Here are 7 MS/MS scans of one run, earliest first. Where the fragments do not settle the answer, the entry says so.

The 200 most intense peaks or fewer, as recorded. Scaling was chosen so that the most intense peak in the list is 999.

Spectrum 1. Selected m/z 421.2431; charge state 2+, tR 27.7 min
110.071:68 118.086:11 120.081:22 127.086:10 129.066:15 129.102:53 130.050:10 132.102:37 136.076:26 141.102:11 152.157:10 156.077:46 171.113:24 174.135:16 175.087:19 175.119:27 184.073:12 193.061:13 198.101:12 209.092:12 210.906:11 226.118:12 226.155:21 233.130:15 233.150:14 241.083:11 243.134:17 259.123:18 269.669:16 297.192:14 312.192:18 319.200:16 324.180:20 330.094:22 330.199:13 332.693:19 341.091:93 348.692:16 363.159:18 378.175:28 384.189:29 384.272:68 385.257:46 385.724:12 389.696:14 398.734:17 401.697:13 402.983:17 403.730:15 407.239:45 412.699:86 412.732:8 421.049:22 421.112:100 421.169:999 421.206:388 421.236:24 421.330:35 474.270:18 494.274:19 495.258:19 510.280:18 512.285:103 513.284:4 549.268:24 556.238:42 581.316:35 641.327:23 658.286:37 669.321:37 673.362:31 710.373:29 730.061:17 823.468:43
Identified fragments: 132.102 y1 +I; 233.150 y2 +T; 330.199 y3 +P; 226.155 b2 +KP; 297.192 b3 +A; 512.285 b5 +SQ; 710.373 b7 +PT; 312.192 y3-H2O; 494.274 b5-H2O; 495.258 b5-NH3; 412.732 precursor-NH3++; 513.284 b5 isotope
Best hit: KPASQPTI 85%

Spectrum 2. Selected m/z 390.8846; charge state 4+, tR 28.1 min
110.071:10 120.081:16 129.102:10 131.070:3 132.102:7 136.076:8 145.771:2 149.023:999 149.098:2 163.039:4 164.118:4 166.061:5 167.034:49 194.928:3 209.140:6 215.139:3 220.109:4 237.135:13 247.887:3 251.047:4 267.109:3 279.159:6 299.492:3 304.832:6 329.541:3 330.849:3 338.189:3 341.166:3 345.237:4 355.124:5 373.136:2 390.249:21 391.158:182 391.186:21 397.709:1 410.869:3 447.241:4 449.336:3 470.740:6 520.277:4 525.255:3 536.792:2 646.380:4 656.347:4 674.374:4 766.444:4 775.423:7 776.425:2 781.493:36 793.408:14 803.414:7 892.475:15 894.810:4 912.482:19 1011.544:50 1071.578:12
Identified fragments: no ion series assigned
Best hit: no reliable match

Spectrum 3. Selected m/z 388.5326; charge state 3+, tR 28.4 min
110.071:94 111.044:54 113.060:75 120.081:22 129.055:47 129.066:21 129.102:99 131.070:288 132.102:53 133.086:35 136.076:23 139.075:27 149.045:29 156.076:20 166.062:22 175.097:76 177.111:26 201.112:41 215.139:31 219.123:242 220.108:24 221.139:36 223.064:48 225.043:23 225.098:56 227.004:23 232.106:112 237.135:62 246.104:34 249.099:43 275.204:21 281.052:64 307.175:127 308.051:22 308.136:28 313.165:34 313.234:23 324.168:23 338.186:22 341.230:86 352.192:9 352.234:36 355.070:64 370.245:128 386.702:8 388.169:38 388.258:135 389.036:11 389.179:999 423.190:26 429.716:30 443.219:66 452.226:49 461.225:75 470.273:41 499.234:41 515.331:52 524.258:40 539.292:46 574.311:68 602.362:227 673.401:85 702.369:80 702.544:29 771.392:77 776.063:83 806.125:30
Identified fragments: 132.102 y1 +L; 237.135 b2 +VH; 324.168 b3 +S; 461.225 b4 +H; 574.311 b5 +I; 702.369 b6 +Q; 452.226 b8++ +SN; 219.123 b2-H2O; 443.219 b4-H2O; 771.392 b7-H2O; 110.071 imm H
Best hit: VHSHIQSNEL 98%

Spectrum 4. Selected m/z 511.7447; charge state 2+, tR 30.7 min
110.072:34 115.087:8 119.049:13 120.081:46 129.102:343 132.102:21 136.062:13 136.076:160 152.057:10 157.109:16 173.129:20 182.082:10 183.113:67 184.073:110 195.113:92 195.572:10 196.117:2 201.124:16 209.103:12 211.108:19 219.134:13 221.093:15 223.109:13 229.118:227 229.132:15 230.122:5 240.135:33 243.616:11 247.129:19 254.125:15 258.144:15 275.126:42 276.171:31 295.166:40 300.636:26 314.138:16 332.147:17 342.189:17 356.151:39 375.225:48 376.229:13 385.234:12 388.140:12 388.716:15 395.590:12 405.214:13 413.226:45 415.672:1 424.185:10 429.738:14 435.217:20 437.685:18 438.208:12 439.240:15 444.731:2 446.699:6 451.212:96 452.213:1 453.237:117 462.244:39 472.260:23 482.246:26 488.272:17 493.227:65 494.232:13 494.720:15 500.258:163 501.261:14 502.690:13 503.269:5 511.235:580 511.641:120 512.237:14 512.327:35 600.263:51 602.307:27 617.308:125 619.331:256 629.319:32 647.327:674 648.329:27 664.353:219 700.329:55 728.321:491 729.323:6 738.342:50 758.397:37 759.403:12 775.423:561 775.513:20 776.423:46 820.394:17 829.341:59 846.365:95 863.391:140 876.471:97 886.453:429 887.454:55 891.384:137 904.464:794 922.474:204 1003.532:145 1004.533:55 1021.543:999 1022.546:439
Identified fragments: 132.102 y1 +L; 295.166 y2 +Y; 275.126 b2 +HH; 332.147 b3 +G; 243.616 b5++ +PG; 600.263 b6 +N; 300.636 b6++; 728.321 b7 +Q; 891.384 b8 +Y; 405.214 y3-H2O; 314.138 b3-H2O; 356.151 b7-NH3++; 437.685 b8-NH3++; 247.129 a2; 700.329 a7; 863.391 a8; 110.072 imm H; 136.076 imm Y; 729.323 b7 isotope
Best hit: HHGPGNQYL 90%
Probable second peptide in the scan: RNAASFKEV (2+, m/z 511.28): 342.189 b3; 375.225 y3; 413.226 b4; 500.258 b5; 647.327 b6; 775.423 b7; 904.464 b8

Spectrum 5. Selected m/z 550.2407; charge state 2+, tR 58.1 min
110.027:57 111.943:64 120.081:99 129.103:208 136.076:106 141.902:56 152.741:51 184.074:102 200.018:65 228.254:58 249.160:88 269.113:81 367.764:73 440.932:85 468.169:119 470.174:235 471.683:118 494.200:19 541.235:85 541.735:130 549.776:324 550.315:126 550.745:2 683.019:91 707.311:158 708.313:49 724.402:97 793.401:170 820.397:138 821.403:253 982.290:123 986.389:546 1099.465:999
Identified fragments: no ion series assigned
Best hit: unknown

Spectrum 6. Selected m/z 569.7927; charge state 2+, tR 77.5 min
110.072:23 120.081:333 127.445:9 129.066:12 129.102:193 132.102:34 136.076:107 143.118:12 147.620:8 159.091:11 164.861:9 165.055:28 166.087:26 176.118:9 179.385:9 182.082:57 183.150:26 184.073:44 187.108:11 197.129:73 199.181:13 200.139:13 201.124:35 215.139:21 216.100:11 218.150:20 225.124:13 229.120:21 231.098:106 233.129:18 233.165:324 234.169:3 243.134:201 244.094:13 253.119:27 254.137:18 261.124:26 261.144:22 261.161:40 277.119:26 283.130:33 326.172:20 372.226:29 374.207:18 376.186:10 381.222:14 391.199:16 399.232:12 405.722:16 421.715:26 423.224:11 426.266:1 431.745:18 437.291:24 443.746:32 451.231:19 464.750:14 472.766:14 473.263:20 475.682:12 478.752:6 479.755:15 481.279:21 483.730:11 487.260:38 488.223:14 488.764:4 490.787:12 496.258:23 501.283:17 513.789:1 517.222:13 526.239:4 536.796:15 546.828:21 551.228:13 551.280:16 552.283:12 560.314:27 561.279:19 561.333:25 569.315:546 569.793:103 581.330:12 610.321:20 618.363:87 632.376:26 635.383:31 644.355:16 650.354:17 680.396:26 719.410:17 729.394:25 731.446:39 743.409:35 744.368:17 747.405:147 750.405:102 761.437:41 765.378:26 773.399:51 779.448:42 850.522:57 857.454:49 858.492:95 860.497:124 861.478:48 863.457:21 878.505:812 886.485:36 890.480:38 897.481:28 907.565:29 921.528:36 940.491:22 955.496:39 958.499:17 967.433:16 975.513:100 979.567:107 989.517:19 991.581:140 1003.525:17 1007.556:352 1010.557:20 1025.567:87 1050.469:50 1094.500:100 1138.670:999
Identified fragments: 166.087 y1 +F; 423.224 y3 +KE; 551.280 y4 +Q; 650.354 y5 +V; 765.378 y6 +D; 975.513 y8 +PL; 261.124 b2 +YP; 374.207 b3 +L; 487.260 b8++; 277.119 y2-H2O; 958.499 y8-NH3; 479.755 y8-NH3++; 955.496 b8-H2O; 233.129 a2; 561.279 precursor-NH3++; 569.793 precursor++; 120.081 imm F; 136.076 imm Y; 552.283 y4 isotope
Best hit: YPLDVQKEF 85%

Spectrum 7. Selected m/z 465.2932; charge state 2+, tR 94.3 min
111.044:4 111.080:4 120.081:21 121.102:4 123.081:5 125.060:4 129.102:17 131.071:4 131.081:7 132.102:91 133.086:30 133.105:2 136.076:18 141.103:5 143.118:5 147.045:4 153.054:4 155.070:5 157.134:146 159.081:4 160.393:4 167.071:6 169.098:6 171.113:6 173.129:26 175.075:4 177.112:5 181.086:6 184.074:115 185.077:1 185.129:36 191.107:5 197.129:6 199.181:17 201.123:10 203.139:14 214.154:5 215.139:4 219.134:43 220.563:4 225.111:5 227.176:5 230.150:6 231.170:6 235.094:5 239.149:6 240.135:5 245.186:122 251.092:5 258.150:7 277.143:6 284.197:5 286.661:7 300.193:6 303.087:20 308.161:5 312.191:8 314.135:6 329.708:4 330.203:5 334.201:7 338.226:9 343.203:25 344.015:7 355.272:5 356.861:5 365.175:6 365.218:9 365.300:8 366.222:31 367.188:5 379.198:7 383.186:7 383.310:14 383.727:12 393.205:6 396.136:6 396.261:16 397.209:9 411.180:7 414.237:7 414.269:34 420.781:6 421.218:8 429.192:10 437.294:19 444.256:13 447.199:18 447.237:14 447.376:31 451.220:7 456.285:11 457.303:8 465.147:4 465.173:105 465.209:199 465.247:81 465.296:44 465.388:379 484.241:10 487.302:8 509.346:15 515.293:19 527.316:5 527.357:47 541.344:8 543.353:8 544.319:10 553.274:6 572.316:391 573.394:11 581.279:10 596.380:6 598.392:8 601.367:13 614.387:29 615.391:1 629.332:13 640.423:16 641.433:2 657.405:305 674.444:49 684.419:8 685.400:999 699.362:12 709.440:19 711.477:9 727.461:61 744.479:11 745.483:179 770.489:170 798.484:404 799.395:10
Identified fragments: 132.102 y1 +L; 245.186 y2 +L; 444.256 b4; 515.293 b5 +A; 258.150 b5++; 572.316 b6 +G; 286.661 b6++; 685.400 b7 +L; 343.203 b7++; 798.484 b8 +L; 227.176 y2-H2O; 334.201 b7-H2O++; 487.302 a5; 544.319 a6; 657.405 a7; 770.489 a8; 456.285 precursor-H2O++; 465.296 precursor++; 143.118 internal GL-CO; 157.134 internal IA-CO; 171.113 internal GL; 173.129 internal SI-CO; 185.129 internal IA; 201.123 internal SI; 284.197 internal GLL; 133.105 y1 isotope
Best hit: RSSIAGLLL 80%

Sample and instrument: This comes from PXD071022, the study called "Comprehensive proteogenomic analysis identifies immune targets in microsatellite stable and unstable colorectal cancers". The sample analysed here came from Homo sapiens. Sample conditions: material: primary tumor tissue (colon); clinical group: colorectal adenocarcinoma; extract: HLA class I peptides (W6/32 immunoprecipitation). No protease was used to prepare these peptides. Data acquired on Orbitrap Ascend.